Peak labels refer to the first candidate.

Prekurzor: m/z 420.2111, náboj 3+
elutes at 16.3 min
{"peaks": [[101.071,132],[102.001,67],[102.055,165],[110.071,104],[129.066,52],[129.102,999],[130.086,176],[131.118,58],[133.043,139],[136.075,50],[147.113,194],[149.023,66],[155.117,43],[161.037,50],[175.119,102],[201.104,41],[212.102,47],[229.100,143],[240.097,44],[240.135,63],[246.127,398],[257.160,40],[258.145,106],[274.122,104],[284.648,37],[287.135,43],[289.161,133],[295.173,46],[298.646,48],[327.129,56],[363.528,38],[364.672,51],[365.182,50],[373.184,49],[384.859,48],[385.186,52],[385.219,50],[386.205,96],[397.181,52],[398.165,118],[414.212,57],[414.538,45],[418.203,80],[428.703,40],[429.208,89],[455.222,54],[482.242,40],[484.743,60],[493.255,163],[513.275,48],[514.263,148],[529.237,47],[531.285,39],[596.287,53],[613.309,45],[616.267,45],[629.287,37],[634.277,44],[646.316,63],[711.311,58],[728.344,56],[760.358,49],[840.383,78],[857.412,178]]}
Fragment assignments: y1 (147.113) | y4 (531.285) | y5 (646.316) | y6 (760.358) | y7 (857.412) | y7^2 (429.208) | y8^2 (493.255) | b2 (274.122) | b5 (613.309) | b6 (728.344) | b6^2 (364.672) | b7^2 (428.703) | y1-18 (129.102) | y1-17 (130.086) | y2-18 (257.160) | y2-17 (258.145) | y3-18 (385.219) | y3-17 (386.205) | y4-18 (513.275) | y4-17 (514.263) | y5-17 (629.287) | y7-17 (840.383) | y8-17^2 (484.743) | b3-17 (385.186) | b4-17 (482.242) | b5-17 (596.287) | b5-17^2 (298.646) | b6-17 (711.311) | a1 (133.043) | a2 (246.127) | prec-18^3 (414.212) | prec-17^3 (414.538) | internal PN (212.102) | internal PND (327.129) | internal KPND (455.222) | imm Q (101.071)
Assignment: C[+57.0215]IKPNDQQQK (0.99)
Modified residues: carbamidomethylation on C1
Calculated mass: 1257.6136 Da
Precursor mass error: -1.7 ppm
Explained intensity: 69%
Backbone bonds with an ion: 7 of 9
From protein: Unconventional myosin-Ia (Myo1a, O88329)
Location: 588-597

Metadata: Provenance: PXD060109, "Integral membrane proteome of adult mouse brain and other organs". The specimen is from Mus musculus. Sample conditions: genotype: wild type; material: intestine; extract: integral membrane fraction (carbonate-extracted); time: adult. The proteins had been digested by trypsin.